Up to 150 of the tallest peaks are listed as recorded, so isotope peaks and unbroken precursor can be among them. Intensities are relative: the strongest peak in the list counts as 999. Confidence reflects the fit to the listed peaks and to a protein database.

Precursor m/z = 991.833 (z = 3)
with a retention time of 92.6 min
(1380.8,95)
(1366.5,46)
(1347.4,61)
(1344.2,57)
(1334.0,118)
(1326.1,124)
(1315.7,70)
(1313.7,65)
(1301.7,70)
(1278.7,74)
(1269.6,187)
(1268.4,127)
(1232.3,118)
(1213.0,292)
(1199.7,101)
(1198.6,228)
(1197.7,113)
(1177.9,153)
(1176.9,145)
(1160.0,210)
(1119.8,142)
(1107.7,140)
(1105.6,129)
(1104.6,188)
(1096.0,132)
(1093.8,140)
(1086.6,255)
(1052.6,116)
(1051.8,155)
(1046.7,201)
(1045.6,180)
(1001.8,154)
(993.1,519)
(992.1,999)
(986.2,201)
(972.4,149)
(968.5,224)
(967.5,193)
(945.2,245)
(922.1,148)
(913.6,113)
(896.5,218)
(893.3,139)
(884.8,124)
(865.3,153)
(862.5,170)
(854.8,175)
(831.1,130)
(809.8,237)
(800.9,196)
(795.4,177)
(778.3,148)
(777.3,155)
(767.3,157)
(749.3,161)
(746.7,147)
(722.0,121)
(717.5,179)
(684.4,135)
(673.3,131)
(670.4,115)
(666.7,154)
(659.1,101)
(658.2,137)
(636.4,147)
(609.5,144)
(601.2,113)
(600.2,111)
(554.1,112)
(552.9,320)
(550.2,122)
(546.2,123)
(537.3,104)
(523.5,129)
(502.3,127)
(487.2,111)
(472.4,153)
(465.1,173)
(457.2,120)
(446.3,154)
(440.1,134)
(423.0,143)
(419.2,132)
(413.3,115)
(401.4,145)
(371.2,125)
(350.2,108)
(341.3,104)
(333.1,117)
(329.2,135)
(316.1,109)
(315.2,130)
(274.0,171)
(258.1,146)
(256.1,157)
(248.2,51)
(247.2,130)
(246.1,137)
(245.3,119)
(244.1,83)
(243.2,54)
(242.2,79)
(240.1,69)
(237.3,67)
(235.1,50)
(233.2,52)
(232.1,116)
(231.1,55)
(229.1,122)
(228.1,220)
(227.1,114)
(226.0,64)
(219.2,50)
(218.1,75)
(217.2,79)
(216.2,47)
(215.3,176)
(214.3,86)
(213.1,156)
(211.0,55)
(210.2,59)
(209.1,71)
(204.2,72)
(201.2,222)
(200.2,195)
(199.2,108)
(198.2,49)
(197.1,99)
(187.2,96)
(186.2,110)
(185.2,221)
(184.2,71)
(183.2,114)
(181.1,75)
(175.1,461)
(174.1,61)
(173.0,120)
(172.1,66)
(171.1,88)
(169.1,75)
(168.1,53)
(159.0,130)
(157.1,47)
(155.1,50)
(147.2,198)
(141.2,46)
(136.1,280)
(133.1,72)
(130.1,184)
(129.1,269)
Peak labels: 175.1 -> y1 +R; 401.4 -> y3 +LL; 472.4 -> y4 +A; 795.4 -> y6 +HW; 896.5 -> y7 +T; 967.5 -> y8 +A; 1104.6 -> y9 +H; 831.1 -> y14^2; 945.2 -> y16^2 +ID; 1001.8 -> y17^2 +I; 1119.8 -> y19^2 +HV; 1213.0 -> y21^2 +AD; 1269.6 -> y22^2 +L; 173.0 -> b2 +DG; 274.0 -> b3 +T; 550.2 -> b5 +YL; 972.4 -> b9; 1198.6 -> b11 +II; 1313.7 -> b12 +D; 722.0 -> b13^2 +E; 1315.7 -> y11-17; 256.1 -> b3-18; 419.2 -> b4-18; 246.1 -> a3; 136.1 -> imm(Y); 159.0 -> imm(W); 1105.6 -> y9+i
Candidate: DGTYLADHVIIDEAQDLHATHWALLR (confidence 99%)
Mods: none
Formula: C133H201N37O41
Matched intensity: 22%
Bond coverage: 17 of 25
Protein match: DNA 3'-5' helicase (MSMEG_1255, A0QRV8)
Position in protein: 479-504
Order not fixed by the main ion series: D1-G2, A6-D7, H8-V9, A14-L17, H21-W22

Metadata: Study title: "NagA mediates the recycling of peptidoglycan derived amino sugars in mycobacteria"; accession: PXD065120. Organism(s): Mycolicibacterium smegmatis. The sample: material: whole cells; medium: Middlebrook 7H9; time: mid-exponential phase (OD600 0.8); genotype: wild type. Peptides were generated by digestion with trypsin. Which instrument? Orbitrap Fusion. Expect fragment mass errors of up to 0.5 m/z.